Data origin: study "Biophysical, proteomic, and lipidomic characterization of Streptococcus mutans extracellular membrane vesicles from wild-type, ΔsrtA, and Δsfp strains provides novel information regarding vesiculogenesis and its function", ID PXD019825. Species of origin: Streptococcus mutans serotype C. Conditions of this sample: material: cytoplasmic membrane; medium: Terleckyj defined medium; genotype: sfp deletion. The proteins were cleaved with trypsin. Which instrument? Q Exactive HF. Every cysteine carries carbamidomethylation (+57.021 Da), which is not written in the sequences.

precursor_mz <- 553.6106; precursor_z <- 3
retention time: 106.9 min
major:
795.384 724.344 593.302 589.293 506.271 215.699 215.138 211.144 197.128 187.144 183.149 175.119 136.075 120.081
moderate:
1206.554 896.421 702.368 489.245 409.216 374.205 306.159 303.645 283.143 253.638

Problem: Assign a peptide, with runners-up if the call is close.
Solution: ELPIYFTAMSPSFR (0.99)

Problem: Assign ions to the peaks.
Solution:
* 175.12 = y1
* 409.22 = y3
* 506.27 = y4
* 253.64 = y4 2+
* 593.30 = y5
* 724.34 = y6
* 795.38 = y7
* 896.42 = y8
* 1206.55 = y10
* 489.25 = y4-NH3
* 215.14 = a2
* 183.15 = internal-LP-CO
* 211.14 = internal-LP
* 374.21 = internal-PIY
* 120.08 = F immonium
* 136.08 = Y immonium

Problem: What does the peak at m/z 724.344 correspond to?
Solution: The ion observed at m/z 724.344 is y6. It represents the last 6 residues (MSPSFR), charge 1+.

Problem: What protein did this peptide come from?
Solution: Serine--tRNA ligase (serS, Q8DSB7), residues 248 to 261.

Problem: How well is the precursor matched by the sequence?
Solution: The computed m/z is 553.6131; the error is therefore -4.5 ppm.